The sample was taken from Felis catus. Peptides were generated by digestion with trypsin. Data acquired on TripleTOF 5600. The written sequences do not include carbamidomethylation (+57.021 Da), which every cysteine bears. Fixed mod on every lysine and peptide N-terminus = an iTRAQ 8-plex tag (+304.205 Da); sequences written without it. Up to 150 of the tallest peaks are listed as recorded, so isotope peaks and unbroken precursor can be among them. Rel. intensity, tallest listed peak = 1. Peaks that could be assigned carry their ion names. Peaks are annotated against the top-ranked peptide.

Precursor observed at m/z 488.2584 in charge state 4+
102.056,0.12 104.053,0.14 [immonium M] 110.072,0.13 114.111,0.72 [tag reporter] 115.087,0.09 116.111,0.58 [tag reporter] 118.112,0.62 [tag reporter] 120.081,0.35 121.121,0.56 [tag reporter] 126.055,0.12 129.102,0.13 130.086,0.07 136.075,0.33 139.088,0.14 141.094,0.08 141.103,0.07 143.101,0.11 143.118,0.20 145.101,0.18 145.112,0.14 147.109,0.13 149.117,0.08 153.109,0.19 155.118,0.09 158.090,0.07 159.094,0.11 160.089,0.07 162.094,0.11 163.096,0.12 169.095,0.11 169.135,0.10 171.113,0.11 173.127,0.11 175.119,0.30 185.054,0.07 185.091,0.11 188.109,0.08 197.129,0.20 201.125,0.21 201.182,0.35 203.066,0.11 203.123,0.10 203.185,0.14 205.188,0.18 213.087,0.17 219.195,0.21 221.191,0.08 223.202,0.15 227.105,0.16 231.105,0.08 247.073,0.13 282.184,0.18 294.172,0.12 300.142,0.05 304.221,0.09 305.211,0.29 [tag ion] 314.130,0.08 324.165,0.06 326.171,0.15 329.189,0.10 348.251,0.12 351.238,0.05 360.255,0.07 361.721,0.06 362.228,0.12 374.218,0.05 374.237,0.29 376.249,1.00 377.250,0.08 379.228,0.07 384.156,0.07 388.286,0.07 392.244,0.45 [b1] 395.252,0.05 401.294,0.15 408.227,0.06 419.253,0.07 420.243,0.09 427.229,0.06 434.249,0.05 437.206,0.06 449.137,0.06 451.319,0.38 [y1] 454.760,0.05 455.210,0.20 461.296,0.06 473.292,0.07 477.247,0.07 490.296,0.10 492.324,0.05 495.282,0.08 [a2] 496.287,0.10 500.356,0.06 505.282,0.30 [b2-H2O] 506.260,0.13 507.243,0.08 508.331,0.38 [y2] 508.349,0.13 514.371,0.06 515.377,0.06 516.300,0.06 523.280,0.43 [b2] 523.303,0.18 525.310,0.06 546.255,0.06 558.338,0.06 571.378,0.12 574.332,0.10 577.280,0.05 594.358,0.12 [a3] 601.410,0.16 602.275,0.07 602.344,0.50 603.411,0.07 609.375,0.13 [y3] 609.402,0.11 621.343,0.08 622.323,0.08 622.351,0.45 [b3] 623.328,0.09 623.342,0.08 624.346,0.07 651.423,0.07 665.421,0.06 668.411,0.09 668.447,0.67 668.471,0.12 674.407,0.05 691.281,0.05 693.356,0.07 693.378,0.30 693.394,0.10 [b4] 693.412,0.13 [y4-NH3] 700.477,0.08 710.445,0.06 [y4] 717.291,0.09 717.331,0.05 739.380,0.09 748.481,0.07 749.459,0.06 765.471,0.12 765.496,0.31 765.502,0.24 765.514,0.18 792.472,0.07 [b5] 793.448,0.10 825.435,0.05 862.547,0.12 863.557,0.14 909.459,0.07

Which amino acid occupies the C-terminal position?
Lysine, K.

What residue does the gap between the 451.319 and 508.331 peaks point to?
They sit 57.012 apart, and that matches glycine (G) (residue mass 57.021).

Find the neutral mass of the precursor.
With 1.00728 as the proton mass, (m/z − 1.00728) × 4 = 1949.004 Da.

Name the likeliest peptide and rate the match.
SMVAVMDSDTTGK
Est. probability: 0.99
Other possibilities: none in contention

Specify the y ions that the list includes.
y1, y2, y3 and y4.

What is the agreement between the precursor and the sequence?
-0.7 ppm, based on a calculated m/z of 488.2588.

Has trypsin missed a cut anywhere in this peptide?
Count: 0.

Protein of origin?
EF-hand domain-containing protein (PCYOX1, A0ABI7ZTT2), residues 172 to 184.